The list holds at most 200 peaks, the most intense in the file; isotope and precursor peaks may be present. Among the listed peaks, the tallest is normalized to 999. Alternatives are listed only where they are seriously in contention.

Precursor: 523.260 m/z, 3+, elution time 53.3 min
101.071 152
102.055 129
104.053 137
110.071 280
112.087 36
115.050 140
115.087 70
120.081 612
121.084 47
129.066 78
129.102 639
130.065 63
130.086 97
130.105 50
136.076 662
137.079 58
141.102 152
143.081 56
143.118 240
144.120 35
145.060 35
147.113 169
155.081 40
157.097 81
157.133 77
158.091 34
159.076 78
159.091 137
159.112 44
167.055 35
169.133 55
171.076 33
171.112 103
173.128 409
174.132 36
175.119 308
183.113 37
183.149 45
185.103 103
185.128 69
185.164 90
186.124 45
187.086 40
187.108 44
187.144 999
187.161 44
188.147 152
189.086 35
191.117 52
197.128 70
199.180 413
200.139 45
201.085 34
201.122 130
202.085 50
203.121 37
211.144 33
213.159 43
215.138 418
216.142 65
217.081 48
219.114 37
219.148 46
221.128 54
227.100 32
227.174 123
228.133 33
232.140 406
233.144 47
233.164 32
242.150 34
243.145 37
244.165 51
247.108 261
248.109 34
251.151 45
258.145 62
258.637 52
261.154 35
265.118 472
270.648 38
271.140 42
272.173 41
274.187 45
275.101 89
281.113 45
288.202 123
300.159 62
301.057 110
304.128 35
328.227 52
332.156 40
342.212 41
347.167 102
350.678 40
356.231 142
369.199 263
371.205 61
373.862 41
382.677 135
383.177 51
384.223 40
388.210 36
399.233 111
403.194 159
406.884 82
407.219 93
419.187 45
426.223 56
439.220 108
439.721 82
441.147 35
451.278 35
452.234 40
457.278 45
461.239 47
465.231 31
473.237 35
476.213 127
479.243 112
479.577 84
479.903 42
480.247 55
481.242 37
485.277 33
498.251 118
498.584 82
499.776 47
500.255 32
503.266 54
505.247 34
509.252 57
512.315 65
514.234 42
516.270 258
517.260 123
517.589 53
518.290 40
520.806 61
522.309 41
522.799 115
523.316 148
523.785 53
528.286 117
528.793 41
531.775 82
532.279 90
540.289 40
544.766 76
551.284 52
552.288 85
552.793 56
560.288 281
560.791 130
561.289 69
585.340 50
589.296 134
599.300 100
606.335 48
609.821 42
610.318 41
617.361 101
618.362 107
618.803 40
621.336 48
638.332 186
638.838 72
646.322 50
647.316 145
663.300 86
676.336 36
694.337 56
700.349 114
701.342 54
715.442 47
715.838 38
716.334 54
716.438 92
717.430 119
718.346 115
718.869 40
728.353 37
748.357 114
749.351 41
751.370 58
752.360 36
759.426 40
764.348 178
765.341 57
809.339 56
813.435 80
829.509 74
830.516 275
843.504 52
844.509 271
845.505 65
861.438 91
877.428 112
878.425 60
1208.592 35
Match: EYGVK(+114.04)LTM(+15.99)FHGR (high, 99%)
Calculated monoisotopic mass: 1566.7613 Da
Matched intensity: 35%
Backbone bonds with an ion: 11 of 11
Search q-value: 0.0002
Measured neutral mass: 1566.758 Da
Annotated peaks: 102.055 is a_1, 104.053 is M immonium, 110.071 is H immonium, 112.087 is R-NH3 immonium, 120.081 is F immonium, 121.084 is F immonium isotope, 136.076 is Y immonium, 137.079 is Y immonium isotope, 158.091 is y_1-NH3, 175.119 is y_1, 185.103 is y_3 2+, 232.140 is y_2, 233.144 is y_2 isotope, 258.637 is y_4 2+, 265.118 is a_2, 275.101 is b_2-H2O, 332.156 is y_5 2+, 350.678 is y_6-CH4SO 2+, 369.199 is y_3, 382.677 is y_6 2+, 383.177 is y_6 2+ isotope, 399.233 is int. GVK(+114.04), 406.884 is y_9 3+, 407.219 is y_7-CH4SO 2+, 439.220 is y_7 2+, 439.721 is y_7 2+ isotope, 457.278 is int. K(+114.04)LT, 480.247 is y_11 3+, 512.315 is int. GVK(+114.04)L, 516.270 is y_4, 517.260 is precursor-H2O 3+, 517.589 is precursor-H2O 3+ isotope, 528.286 is y_8-CH4SO 2+, 528.793 is y_8-CH4SO 2+ isotope, 551.284 is y_8-H2O 2+, 560.288 is y_8 2+, 560.791 is y_8 2+ isotope, 561.289 is y_8 2+ 2nd isotope, 599.300 is y_5-CH4SO, 606.335 is y_10-CH4SO 2+, 609.821 is y_9 2+, 610.318 is y_9 2+ isotope, 638.332 is y_10 2+, 638.838 is y_10 2+ isotope, 663.300 is y_5, 700.349 is y_6-CH4SO, 764.348 is y_6, 813.435 is y_7-CH4SO, 877.428 is y_7, 878.425 is y_7 isotope

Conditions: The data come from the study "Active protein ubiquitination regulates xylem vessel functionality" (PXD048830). This one is from Arabidopsis thaliana. The sample: material: seedling; treatment: dexamethasone (DEX); dose: 10 uM; time: 6 h; medium: Murashige and Skoog medium; extract: ubiquitin remnant (K-ε-GG) peptide immunoprecipitation. Digestion enzyme: trypsin. Note that the data were acquired on Q Exactive Plus with HCD fragmentation.